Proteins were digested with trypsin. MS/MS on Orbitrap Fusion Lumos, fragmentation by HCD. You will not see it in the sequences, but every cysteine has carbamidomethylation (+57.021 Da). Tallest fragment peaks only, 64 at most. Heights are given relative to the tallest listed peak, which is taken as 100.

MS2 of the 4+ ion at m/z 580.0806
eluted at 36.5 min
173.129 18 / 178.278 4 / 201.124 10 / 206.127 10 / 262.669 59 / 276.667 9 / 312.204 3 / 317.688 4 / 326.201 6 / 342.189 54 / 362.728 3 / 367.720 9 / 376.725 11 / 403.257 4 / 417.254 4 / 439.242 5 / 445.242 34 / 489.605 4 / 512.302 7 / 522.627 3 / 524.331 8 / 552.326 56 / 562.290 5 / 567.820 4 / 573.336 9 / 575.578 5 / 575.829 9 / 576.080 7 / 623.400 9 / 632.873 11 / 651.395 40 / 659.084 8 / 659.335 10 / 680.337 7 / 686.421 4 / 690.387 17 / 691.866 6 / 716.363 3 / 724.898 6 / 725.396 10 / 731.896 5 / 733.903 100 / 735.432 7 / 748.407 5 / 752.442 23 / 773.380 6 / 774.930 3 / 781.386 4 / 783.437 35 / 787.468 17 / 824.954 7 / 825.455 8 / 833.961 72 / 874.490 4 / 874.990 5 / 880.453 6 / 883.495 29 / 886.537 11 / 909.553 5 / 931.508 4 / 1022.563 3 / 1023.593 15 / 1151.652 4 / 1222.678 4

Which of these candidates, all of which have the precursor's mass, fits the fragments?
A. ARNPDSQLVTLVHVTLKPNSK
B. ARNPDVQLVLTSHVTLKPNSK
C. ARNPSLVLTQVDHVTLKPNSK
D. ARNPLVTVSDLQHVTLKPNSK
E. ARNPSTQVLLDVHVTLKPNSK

Option: D; peptide: ARNPLVTVSDLQHVTLKPNSK.

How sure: 99%
Fragment assignments:
ion	m/z
internal VT-CO	173.129
internal VT	201.124
b5++	276.667
b6-NH3++	317.688
b6++	326.201
b3+	342.189
b7-H2O++	367.720
b7++	376.725
b8-H2O++	417.254
b4+	439.242
y4+	445.242
y13+++	489.605
y9++	512.302
y14+++	522.627
a5+	524.331
b5+	552.326
y10-NH3++	567.820
y5+	573.336
precursor-H2O++++	575.578
precursor-NH3++++	575.829
precursor-NH3++++ iso1	576.080
a6+	623.400
y11++	632.873
b6+	651.395
y6+	686.421
y12++	690.387
y13-H2O++	724.898
y13-NH3++	725.396
y13++	733.903
b7+	752.442
y14-NH3++	774.930
y14++	783.437
y7+	787.468
y15-H2O++	824.954
y15-NH3++	825.455
y15++	833.961
y16-H2O++	874.490
y16-NH3++	874.990
y16++	883.495
y8+	886.537
y9+	1023.593
y10+	1151.652